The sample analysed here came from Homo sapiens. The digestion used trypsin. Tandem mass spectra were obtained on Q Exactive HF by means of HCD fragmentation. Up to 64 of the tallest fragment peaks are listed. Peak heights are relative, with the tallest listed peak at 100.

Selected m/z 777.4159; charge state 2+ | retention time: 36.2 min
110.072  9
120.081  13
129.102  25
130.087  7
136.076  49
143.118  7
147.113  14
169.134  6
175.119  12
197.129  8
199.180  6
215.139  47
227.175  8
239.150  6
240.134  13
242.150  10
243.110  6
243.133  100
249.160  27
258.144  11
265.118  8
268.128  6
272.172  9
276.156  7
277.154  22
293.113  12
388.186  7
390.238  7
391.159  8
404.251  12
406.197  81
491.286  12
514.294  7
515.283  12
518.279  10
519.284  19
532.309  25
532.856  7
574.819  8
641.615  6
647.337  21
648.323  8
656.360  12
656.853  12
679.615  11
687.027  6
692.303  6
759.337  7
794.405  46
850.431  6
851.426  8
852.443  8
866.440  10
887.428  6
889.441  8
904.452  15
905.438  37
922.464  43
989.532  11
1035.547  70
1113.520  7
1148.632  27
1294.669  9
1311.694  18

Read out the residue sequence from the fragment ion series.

The precursor ion at m/z 777.4159 carries charge 2+, so its neutral mass is 1552.817 Da.

Series: y; read from: C-terminus; start: water plus a proton (19.018):
y1 147.113: +128.095 = K
y2 276.156: +129.043 = E
y3 404.251: +128.095 = K
y4 532.309: +128.058 = Q
y5 647.337: +115.028 = D
y6 794.405: +147.068 = F
y7 922.464: +128.059 = Q
y8 1035.547: +113.083 = L/I
y9 1148.632: +113.085 = L/I
y10 1311.694: +163.062 = Y
Remainder from the last y ion to MH+: 242.13 = tentatively E + L/I, or K + N, order unknown

Take a proton (1.007) as the start and read the b series from the N-terminus:
b2 243.133: +242.126 = tentatively E + L/I, or K + N, order unknown
b3 406.197: +163.064 = Y
b4 519.284: +113.087 = L/I

The steps fix (242.126 Da)YLLQFDQKEK, where a mass stands for residues that they leave open. L stands for leucine or isoleucine, which have the same mass.

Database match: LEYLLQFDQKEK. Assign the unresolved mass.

Gap 242.126 -> LE (242.127)
Total: 1552.814 Da calculated, 1552.817 Da from the precursor.

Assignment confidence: secure
Ion assignments: b2 at 243.13, b3 at 406.20, y8 at 1035.55, Y immonium at 136.08, a2 at 215.14, y6 at 794.41, y7 at 922.46, y7-17 at 905.44, int. YL-28 at 249.16, y9 at 1148.63, y1-18 at 129.10, y4 at 532.31, int. YL at 277.15, y5 at 647.34, b4 at 519.28, y10 at 1311.69, y7-18 at 904.45, y1 at 147.11, F immonium at 120.08, int. EY at 293.11, y3 at 404.25, a4 at 491.29, y4-17 at 515.28, y2-18 at 258.14, y8^2 at 518.28, int. LQ at 242.15, y10-17 at 1294.67, int. EY-28 at 265.12, y9^2 at 574.82, int. QFD at 391.16, int. LL at 227.18, y1-17 at 130.09, y4-18 at 514.29, y2 at 276.16, b3-18 at 388.19, int. YLL at 390.24, int. LL-28 at 199.18